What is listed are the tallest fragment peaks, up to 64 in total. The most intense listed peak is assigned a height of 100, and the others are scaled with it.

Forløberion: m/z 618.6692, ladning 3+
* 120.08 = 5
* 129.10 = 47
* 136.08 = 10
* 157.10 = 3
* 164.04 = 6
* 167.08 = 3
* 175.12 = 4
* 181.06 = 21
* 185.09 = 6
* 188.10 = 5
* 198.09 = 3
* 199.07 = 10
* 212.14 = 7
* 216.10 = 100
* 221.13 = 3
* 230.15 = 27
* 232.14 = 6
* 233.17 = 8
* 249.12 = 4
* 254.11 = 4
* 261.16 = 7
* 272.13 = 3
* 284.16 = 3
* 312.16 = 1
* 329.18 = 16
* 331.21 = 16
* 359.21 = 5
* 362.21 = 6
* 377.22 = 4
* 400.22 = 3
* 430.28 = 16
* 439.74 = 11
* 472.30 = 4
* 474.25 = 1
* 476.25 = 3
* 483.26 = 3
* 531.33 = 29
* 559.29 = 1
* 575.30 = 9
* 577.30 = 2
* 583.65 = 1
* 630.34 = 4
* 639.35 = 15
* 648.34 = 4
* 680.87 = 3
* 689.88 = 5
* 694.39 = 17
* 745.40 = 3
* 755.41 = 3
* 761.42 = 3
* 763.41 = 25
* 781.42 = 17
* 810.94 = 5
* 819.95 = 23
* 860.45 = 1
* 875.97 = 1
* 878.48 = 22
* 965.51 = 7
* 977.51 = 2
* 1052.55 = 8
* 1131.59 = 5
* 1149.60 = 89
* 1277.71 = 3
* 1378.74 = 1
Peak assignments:
175.12,y1 +R
232.14,y2 +G
331.21,y3 +V
430.28,y4 +V
531.33,y5 +T
694.39,y6 +Y
781.42,y7 +S
878.48,y8 +P
439.74,y8²⁺
965.51,y9 +S
483.26,y9²⁺
1052.55,y10 +S
1149.60,y11 +P
575.30,y11²⁺
639.35,y12²⁺ +K
1378.74,y13 +T
689.88,y13²⁺
763.41,y14²⁺ +F
819.95,y15²⁺ +I
216.10,b2 +SQ
329.18,b3 +I
476.25,b4 +F
577.30,b5 +T
474.25,y9-H2O²⁺
1131.59,y11-H2O
630.34,y12-H2O²⁺
680.87,y13-H2O²⁺
810.94,y15-H2O²⁺
198.09,b2-H2O
199.07,b2-NH3
312.16,b3-NH3
559.29,b5-H2O
188.10,a2
129.10,internal-VG-CO
157.10,internal-VG
167.08,internal-PS-H2O
185.09,internal-PS
212.14,internal-TK-H2O
221.13,internal-FT-CO
230.15,internal-TK
233.17,internal-IF-CO
249.12,internal-FT
254.11,internal-PSS-H2O
261.16,internal-IF
272.13,internal-PSS
359.21,internal-FTK-H2O
362.21,internal-IFT
377.22,internal-FTK
400.22,internal-KPSS
120.08,immonium F
136.08,immonium Y
Best hit: SQIFTKPSSPSYTVVGR
Chance of being right: 99%
Could also be: none in contention
Elemental formula: C83H132N22O26
Calculated mass: 1852.9683 Da
Precursor mass error: +9.4 ppm
Matched intensity: 92%
Taxon: Homo sapiens
Residues whose order the peaks leave open: S1-Q2

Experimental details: Taxon: Homo sapiens. Fragmentation by HCD.